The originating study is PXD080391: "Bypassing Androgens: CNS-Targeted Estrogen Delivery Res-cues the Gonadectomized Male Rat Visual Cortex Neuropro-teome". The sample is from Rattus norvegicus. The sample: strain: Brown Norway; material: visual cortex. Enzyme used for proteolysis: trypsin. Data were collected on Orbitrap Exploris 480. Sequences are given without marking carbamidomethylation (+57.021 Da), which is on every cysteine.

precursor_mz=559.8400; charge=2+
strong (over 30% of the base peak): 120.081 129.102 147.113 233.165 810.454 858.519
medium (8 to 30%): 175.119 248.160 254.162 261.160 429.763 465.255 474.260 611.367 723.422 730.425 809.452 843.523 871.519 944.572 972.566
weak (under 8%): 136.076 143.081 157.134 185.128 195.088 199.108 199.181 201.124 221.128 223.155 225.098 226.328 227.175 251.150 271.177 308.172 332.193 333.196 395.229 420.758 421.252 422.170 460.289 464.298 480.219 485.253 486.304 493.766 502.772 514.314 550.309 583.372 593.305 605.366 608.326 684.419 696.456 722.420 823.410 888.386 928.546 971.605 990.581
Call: FLPRPLFTK
Estimated confidence: 99%
Precursor mass error: +0.6 ppm; Bonds covered: 7 of 8
Fragment assignments: immonium F = 120.081; y1-H2O = 129.102; y1 = 147.113; a2 = 233.165; y2 = 248.160; int PR = 254.162; b2 = 261.160; y3 = 395.229; y7-H2O 2+ = 420.758; y7-NH3 2+ = 421.252; y7 2+ = 429.763; int LPRP = 464.298; y8 2+ = 486.304; b4 = 514.314; a5 = 583.372; y5 = 605.366; b5 = 611.367; a7 = 843.523; y7 = 858.519; b7 = 871.519; a8 = 944.572; y8 = 971.605; b8 = 972.566